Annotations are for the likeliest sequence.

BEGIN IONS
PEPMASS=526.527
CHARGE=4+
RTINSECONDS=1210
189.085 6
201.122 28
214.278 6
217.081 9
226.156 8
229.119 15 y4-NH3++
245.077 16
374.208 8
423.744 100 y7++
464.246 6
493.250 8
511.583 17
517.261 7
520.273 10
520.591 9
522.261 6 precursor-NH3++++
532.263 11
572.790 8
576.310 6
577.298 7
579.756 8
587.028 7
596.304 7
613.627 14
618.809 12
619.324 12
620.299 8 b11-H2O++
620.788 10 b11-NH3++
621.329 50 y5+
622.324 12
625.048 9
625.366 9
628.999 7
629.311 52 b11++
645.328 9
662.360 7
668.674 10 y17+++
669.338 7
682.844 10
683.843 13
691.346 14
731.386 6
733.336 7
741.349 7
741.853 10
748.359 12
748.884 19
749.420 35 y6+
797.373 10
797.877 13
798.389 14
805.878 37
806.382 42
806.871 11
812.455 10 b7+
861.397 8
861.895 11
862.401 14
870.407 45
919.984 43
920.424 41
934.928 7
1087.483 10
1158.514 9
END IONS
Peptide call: VAKREVENSEDPKFREAV (confidence 0.90)
Mods: none
Elemental formula: C90H147N27O31
Theoretical neutral mass: 2102.0756 Da
Intensity explained: 30%
Bonds covered: 5 of 17
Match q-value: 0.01
From protein: Vinculin (VCL, P18206)
Location: 766-783
Protein's organism: Homo sapiens
Order not shown by the fragments: A2-E7, N8-D11, F14-V18

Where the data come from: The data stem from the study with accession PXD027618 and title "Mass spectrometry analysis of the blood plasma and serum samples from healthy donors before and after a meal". Species sampled: Homo sapiens. The sample: material: blood serum; clinical group: healthy; extract: endogenous peptides (below 10 kDa ultrafiltrate, C18 desalted). Protease treatment was omitted before the peptides were measured. Measured on Q Exactive HF.